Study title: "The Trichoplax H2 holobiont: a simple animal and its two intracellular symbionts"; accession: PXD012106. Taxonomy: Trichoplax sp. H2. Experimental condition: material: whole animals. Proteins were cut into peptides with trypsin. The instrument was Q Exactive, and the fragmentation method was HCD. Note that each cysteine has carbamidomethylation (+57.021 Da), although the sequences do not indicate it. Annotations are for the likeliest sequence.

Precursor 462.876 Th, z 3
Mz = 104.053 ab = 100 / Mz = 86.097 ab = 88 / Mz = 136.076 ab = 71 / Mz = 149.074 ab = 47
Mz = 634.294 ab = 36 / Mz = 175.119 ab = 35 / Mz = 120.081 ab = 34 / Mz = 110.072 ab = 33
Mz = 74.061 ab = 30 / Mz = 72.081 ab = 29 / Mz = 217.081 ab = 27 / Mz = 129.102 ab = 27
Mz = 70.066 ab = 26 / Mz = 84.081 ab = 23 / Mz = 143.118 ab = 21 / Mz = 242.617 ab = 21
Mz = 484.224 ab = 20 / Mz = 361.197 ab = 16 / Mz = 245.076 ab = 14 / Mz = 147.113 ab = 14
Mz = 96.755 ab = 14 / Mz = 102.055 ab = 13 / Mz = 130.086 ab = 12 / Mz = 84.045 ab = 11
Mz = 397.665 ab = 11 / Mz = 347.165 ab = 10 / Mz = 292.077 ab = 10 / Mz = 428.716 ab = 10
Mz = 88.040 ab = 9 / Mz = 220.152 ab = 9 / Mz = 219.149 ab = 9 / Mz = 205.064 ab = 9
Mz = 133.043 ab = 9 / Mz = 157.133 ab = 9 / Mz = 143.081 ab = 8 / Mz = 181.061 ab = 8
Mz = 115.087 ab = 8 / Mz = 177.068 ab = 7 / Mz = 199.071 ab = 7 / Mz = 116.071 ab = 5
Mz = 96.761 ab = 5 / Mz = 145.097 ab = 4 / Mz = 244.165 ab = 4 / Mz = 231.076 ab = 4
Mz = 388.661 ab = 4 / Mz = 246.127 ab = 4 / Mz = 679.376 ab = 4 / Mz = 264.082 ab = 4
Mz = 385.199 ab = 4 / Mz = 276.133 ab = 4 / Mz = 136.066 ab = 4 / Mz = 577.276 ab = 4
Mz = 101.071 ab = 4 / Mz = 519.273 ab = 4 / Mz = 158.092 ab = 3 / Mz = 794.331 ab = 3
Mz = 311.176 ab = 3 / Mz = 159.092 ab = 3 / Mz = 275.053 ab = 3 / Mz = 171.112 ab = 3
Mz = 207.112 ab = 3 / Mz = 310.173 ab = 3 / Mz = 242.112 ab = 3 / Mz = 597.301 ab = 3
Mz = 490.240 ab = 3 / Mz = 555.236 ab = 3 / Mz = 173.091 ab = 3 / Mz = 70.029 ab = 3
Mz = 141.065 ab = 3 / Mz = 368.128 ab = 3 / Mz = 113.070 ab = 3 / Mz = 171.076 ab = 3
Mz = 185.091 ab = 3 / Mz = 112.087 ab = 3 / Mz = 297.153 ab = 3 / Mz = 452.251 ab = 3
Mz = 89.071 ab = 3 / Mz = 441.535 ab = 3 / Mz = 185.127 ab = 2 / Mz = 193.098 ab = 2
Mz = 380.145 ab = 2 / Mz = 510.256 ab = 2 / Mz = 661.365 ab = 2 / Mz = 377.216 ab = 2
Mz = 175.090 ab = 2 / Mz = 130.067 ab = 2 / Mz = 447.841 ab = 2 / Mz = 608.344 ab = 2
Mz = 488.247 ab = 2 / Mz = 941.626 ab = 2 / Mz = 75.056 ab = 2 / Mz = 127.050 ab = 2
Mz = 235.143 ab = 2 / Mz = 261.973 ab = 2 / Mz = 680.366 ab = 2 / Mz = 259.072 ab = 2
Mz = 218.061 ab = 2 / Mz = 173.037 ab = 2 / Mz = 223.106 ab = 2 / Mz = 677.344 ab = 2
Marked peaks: y1 = 175.119; y3 = 347.165; y4 = 484.224; y4(2+) = 242.617; y5 = 597.301; y7(2+) = 385.199; y8(2+) = 428.716; y9(2+) = 510.256; b2 = 205.064; b3 = 368.128; y1-NH3 = 158.092; b2-CH4SO = 141.065; a2 = 177.068; immonium T = 74.061; immonium L/I = 86.097; immonium D = 88.040; immonium M = 104.053; immonium H = 110.072; immonium R-NH3 = 112.087; immonium Y = 136.076
Assignment: M(+15.99)GYYSTAIHGDR
Assignment confidence: very high
Intensity explained: 43%
Cleavages seen: 8 of 11
Measured neutral mass: 1385.606 Da
Order taken from the database: M1-G2, T6-A7, G10-D11